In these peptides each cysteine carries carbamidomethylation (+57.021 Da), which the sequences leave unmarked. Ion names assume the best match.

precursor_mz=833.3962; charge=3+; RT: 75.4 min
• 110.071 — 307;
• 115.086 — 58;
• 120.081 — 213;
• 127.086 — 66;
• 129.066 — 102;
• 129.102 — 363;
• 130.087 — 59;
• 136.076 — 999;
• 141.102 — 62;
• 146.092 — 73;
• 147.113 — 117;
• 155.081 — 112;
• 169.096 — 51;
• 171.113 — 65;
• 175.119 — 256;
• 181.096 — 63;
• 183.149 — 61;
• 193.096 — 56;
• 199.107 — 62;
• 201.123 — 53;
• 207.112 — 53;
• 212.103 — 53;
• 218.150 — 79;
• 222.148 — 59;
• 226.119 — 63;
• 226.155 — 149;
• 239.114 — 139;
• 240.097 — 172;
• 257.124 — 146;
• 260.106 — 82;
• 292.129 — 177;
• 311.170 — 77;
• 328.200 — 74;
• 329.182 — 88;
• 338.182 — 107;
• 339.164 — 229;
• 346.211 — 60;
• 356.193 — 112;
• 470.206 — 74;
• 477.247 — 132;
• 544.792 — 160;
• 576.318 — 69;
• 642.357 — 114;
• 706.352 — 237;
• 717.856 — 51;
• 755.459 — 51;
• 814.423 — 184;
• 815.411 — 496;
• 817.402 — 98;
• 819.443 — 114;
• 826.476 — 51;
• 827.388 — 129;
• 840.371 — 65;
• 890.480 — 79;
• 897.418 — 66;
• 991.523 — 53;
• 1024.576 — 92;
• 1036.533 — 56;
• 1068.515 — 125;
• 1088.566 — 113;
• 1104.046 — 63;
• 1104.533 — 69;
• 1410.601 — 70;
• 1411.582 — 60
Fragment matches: imm F 120.08, b(2) 129.07, imm Y 136.08, y(1) 175.12, b(3) 292.13, y(10)^2 544.79, y(6)-CH4SO 642.36, y(6) 706.35, y(7) 819.44, y(8)-CH4SO 826.48, precursor-H2O^3 827.39, b(16)^2 840.37, y(8) 890.48, y(9) 991.52, y(10)-CH4SO 1024.58, y(19)^2 1068.52, y(10) 1088.57, b(13) 1410.60
Peptide: AGYAGEDCPKVDFPTAIGM[Oxidation]VVER
Match confidence: 90%
Chemical formula: C108H168N28O36S2 | Monoisotopic mass: 2497.1617 Da | Share of listed intensity explained: 39% | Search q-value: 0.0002 | Protein match: Actin-like protein 6A (ACTL6A, O96019) | Measured neutral mass: 2497.167 Da | Order taken from the database: A1-G2, G5-F13, G18-E22

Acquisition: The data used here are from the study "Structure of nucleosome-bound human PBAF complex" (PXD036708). The sample was taken from Homo sapiens. PBAF (expressed in Expi293F cells) mixed 1:1 with acetylated nucleosome plus ADP-BeF3, cross-linked with DSS, acetone precipitated, reduced, alkylated, trypsin digested, C18 desalted; EASY-nLC, Q Exactive DDA, pLink2 analysis. Sample details: strain: Expi293F; material: purified recombinant PBAF complex bound to acetylated nucleosome; treatment: DSS cross-linking with ADP-BeF3. Peptides were produced with trypsin as the protease. Mass spectrometer Q Exactive, fragmentation HCD.